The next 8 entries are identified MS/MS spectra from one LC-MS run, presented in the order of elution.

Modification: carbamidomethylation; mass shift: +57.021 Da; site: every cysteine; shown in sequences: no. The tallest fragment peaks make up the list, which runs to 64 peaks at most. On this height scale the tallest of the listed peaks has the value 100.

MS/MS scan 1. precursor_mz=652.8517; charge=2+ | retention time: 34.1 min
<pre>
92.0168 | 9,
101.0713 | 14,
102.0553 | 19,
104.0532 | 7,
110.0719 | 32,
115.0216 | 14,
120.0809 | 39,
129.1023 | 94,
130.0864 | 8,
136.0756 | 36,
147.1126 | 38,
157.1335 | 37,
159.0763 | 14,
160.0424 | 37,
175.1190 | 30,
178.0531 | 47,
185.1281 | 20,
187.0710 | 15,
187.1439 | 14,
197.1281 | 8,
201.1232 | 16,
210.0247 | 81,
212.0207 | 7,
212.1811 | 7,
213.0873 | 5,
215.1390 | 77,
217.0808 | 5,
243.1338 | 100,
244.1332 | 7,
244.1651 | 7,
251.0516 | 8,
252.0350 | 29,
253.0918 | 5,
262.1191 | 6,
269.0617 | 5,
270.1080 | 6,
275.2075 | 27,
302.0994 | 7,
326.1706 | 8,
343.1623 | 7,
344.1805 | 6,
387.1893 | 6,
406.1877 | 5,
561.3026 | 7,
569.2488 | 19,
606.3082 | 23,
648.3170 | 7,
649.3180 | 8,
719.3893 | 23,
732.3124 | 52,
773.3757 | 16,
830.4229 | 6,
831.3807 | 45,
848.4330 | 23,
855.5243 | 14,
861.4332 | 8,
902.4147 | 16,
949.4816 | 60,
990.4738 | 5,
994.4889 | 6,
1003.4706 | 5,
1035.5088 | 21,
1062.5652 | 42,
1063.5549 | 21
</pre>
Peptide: IEITELSEDKK
Probability: 99%
Other possibilities: none
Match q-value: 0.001
Residues the ladder does not order: I1-E2, S7-D9
Peaks accounted for:
147.1126  y1
275.2075  y2
606.3082  y5
719.3893  y6
848.4330  y7
949.4816  y8
1062.5652  y9
243.1338  b2
129.1023  y1-H2O
130.0864  y1-NH3
830.4229  y7-H2O
215.1390  a2
326.1706  internal EIT-H2O
344.1805  internal EIT
102.0553  Imm-E

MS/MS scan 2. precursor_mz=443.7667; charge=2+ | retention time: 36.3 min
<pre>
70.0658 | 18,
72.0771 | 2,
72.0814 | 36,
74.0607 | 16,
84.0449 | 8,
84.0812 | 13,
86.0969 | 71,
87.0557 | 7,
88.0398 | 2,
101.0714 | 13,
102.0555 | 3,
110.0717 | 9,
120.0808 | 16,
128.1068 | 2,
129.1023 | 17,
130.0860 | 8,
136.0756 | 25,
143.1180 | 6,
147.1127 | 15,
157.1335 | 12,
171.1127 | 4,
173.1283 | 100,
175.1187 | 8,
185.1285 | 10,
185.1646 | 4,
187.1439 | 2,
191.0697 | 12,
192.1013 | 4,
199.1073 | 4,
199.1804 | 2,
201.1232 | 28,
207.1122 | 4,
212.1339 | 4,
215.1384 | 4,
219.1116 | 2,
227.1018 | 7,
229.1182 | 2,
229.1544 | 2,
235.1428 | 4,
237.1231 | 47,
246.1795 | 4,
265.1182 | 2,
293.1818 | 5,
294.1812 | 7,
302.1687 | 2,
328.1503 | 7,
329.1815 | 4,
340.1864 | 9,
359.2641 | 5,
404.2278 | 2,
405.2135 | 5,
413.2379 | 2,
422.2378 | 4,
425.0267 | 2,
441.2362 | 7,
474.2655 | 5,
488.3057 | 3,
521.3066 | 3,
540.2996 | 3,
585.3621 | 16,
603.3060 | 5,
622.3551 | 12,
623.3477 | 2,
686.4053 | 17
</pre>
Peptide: SITPEIVK
Probability: 99%
Other possibilities: none
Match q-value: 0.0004
Residues the ladder does not order: S1-I2
Peaks accounted for:
147.1127  y1
246.1795  y2
359.2641  y3
488.3057  y4
585.3621  y5
293.1818  y5 2+
686.4053  y6
201.1232  b2
302.1687  b3
129.1023  y1-H2O
130.0860  y1-NH3
229.1544  y2-NH3
623.3477  b6-H2O
173.1283  a2
171.1127  internal TP-CO
187.1439  internal IT-CO
199.1073  internal TP
215.1384  internal IT
227.1018  internal PE
328.1503  internal TPE
340.1864  internal PEI
70.0658  Imm-P
72.0814  Imm-V
74.0607  Imm-T
84.0449  Imm-E-H2O
84.0812  Imm-K-NH3
86.0969  Imm-L/I
102.0555  Imm-E

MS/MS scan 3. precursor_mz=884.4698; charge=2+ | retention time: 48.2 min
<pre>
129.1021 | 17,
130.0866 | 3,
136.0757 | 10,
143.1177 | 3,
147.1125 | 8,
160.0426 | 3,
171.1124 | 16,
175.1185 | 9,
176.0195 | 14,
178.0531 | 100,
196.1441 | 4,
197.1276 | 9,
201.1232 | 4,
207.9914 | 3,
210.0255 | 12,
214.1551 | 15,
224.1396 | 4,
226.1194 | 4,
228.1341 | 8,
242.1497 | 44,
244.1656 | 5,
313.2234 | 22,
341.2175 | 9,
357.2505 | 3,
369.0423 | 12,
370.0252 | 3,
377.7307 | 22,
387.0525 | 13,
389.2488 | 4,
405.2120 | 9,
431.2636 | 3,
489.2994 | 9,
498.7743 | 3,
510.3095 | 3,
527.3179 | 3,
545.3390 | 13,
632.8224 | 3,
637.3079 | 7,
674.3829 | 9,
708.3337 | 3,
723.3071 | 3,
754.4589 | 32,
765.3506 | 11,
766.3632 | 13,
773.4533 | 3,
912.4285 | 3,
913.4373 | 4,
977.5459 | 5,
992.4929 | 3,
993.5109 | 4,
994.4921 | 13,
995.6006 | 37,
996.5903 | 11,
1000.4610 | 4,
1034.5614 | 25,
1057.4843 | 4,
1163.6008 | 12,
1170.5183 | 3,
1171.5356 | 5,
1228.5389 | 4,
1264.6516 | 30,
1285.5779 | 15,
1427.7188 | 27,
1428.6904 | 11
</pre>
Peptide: LGAVYTEGGFVEGVNKK
Probability: 99%
Other possibilities: none
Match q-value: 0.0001
Residues the ladder does not order: L1-G2, G9-F10, G13-V14, N15-K16
Peaks accounted for:
147.1125  y1
389.2488  y3
545.3390  y5
674.3829  y6
773.4533  y7
977.5459  y9
1034.5614  y10
1163.6008  y11
1264.6516  y12
1427.7188  y13
171.1124  b2
242.1497  b3
341.2175  b4
129.1021  y1-H2O
130.0866  y1-NH3
224.1396  b3-H2O
143.1177  a2
214.1551  a3
313.2234  a4
228.1341  internal GAV
136.0757  Imm-Y

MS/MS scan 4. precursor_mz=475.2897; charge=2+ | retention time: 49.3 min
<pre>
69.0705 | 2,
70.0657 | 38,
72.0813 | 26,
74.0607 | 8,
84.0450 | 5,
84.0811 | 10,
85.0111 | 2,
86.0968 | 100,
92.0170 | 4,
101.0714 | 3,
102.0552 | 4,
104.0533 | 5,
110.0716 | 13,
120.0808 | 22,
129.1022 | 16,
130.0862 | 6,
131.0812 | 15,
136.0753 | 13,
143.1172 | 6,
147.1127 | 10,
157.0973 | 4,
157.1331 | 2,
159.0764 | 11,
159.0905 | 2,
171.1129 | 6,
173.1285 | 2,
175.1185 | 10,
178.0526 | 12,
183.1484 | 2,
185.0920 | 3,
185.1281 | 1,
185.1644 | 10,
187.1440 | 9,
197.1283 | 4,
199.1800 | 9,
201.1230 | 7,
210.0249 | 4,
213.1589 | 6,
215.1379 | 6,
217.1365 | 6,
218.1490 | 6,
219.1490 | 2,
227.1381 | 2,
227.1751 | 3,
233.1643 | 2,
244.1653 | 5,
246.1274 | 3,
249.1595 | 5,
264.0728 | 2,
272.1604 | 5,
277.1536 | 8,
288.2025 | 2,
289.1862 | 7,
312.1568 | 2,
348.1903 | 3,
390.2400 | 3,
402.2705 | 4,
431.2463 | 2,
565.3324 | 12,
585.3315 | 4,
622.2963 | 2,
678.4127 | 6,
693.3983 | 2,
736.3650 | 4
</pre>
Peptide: SALIYIAAK
Probability: 99%
Other possibilities: none
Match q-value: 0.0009
Residues the ladder does not order: S1-A2
Peaks accounted for:
147.1127  y1
218.1490  y2
289.1862  y3
402.2705  y4
565.3324  y5
678.4127  y6
159.0764  b2
272.1604  b3
129.1022  y1-H2O
130.0862  y1-NH3
201.1230  y2-NH3
131.0812  a2
244.1653  a3
157.1331  internal AL-CO
185.1281  internal AL
199.1800  internal LI-CO
227.1751  internal LI
249.1595  internal IY-CO
277.1536  internal IY
348.1903  internal YIA
390.2400  internal LIY
84.0811  Imm-K-NH3
86.0968  Imm-L/I
136.0753  Imm-Y

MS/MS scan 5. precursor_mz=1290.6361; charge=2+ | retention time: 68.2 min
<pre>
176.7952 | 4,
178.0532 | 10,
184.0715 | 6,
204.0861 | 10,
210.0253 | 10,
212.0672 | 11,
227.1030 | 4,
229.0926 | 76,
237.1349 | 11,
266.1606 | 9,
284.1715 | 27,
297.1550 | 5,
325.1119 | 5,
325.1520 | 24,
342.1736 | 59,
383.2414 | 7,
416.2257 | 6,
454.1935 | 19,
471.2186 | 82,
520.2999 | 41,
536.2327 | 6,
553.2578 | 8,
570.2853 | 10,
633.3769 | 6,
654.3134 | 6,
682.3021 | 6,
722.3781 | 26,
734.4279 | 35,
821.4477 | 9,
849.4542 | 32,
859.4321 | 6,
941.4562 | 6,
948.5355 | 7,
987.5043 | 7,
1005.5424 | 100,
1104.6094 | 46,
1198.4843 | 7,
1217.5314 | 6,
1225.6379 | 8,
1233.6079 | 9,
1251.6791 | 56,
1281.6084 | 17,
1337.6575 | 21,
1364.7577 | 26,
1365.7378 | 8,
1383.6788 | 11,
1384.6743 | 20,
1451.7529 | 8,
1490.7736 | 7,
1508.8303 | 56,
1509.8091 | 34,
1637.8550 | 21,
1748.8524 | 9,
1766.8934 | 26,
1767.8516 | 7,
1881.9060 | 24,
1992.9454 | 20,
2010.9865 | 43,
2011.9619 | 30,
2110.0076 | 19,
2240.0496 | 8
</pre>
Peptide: NNLEVEDEEGSLFVGVDTIHVHK
Probability: 99%
Other possibilities: none
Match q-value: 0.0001
Residues the ladder does not order: G10-S11, H22-K23
Peaks accounted for:
284.1715  y2
383.2414  y3
520.2999  y4
633.3769  y5
734.4279  y6
849.4542  y7
948.5355  y8
1005.5424  y9
1104.6094  y10
1251.6791  y11
1364.7577  y12
1508.8303  y14
1637.8550  y15
1766.8934  y16
1881.9060  y17
941.4562  y17 2+
2010.9865  y18
2110.0076  y19
1233.6079  y22 2+
229.0926  b2
342.1736  b3
471.2186  b4
570.2853  b5
266.1606  y2-H2O
1992.9454  y18-H2O
212.0672  b2-NH3
325.1520  b3-NH3
454.1935  b4-NH3
553.2578  b5-NH3
682.3021  b6-NH3
1198.4843  b11-H2O
1281.6084  precursor-H2O 2+
237.1349  internal HV

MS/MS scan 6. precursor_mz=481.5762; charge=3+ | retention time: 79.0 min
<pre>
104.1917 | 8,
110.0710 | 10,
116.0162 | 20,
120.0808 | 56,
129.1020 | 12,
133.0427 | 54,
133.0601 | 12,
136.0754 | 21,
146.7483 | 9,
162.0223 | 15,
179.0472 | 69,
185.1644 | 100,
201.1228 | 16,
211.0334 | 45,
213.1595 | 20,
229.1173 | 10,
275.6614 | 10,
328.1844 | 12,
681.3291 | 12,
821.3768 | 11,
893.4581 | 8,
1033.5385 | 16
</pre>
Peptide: VLDLIAHMASVNC
Probability: 90%
Other possibilities: none
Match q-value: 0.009
Residues the ladder does not order: V1-L2, L4-N12
Peaks accounted for:
179.0472  y1
213.1595  b2
328.1844  b3
1033.5385  b10-H2O
185.1644  a2
201.1228  internal LD-CO
229.1173  internal LD
110.0710  Imm-H
133.0427  Imm-C(cam)

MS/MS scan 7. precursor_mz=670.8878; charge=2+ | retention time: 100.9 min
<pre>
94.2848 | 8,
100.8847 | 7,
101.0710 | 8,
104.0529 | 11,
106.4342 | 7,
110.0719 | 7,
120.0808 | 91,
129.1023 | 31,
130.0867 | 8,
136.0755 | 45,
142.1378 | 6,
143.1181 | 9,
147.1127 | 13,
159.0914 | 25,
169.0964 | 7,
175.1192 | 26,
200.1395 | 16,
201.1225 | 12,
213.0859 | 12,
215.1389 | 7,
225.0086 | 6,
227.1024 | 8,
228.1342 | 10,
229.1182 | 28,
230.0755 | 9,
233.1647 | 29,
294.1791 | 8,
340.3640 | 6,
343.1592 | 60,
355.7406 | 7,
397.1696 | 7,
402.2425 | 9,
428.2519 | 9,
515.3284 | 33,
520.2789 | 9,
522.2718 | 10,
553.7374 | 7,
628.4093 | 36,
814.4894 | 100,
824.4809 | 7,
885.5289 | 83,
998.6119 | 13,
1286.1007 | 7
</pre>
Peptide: LDNLAWLLNLR
Probability: 99%
Other possibilities: none
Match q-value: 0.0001
Residues the ladder does not order: L1-D2, N9-L10
Peaks accounted for:
175.1192  y1
402.2425  y3
515.3284  y4
628.4093  y5
814.4894  y6
885.5289  y7
998.6119  y8
229.1182  b2
343.1592  b3
201.1225  a2
200.1395  internal NL-CO
228.1342  internal NL
230.0755  internal DN
159.0914  Imm-W

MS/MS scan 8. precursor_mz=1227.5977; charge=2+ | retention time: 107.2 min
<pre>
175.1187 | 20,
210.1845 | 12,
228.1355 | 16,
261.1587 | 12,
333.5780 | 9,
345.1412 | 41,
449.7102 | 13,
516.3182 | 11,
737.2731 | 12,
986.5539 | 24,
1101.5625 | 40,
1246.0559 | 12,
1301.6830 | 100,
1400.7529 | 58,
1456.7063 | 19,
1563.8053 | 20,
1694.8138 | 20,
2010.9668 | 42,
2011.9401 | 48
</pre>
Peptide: SEQVSNDMYVSIDLVEEVIER
Probability: 90%
Other possibilities: none
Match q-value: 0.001
Residues the ladder does not order: S1-Q3, S5-M8, S11-I12, L14-E17, V18-E20
Peaks accounted for:
175.1187  y1
516.3182  y4
986.5539  y8
1101.5625  y9
1301.6830  y11
1400.7529  y12
1563.8053  y13
2010.9668  y17
345.1412  b3
228.1355  internal QV

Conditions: The study compares short-read, long-read and hybrid metagenomic assemblies for gene and protein prediction. For one human fecal sample from a healthy volunteer, metatranscriptomic and metaproteomic data were used to check the metagenome-based protein predictions. The single metaproteomic run is searched against the predicted protein databases. The sample: organism: human gut metagenome; material: feces; clinical group: healthy; extract: protein fraction from sequential DNA/RNA/protein extraction, in-gel tryptic digest. Digestion: trypsin. Acquisition was done on Q Exactive HF.